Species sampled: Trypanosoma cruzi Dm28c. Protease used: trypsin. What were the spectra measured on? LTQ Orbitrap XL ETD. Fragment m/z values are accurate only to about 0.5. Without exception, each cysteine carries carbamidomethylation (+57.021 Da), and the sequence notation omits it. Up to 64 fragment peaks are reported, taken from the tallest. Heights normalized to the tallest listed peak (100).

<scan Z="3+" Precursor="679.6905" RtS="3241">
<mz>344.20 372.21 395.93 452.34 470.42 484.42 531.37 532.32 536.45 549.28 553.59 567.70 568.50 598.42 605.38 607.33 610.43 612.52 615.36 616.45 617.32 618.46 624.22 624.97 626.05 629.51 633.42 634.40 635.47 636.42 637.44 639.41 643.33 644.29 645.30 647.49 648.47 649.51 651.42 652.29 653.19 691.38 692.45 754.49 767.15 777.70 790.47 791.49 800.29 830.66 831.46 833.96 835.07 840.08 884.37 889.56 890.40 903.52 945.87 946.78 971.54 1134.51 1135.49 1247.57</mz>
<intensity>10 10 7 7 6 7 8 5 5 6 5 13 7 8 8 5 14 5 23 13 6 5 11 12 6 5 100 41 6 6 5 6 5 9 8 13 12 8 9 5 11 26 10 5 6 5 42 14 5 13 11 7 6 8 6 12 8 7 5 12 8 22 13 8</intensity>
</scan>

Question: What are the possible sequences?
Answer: AAELVKDDEYIVCTAVLK
P(correct): 99%

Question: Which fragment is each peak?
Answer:
m/z 452.34: y8^2+
m/z 484.42: b5
m/z 531.37: y5
m/z 567.70: b10^2+
m/z 598.42: y10^2+
m/z 612.52: b6
m/z 615.36: b11-H2O^2+
m/z 624.22: b11^2+
m/z 691.38: y6
m/z 692.45: y6 isotope
m/z 790.47: y7
m/z 791.49: y7 isotope
m/z 840.08: b15^2+
m/z 889.56: b16^2+
m/z 903.52: y8
m/z 971.54: b9
m/z 1134.51: b10
m/z 1135.49: b10 isotope
m/z 1247.57: b11

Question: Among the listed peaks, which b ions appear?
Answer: b5, b6, b9, b10, b11, b15 and b16.

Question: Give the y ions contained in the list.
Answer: y5, y6, y7, y8 and y10.

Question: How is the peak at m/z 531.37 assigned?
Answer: m/z 531.37 corresponds to y5, i.e. the last 5 residues (TAVLK), charge 1+.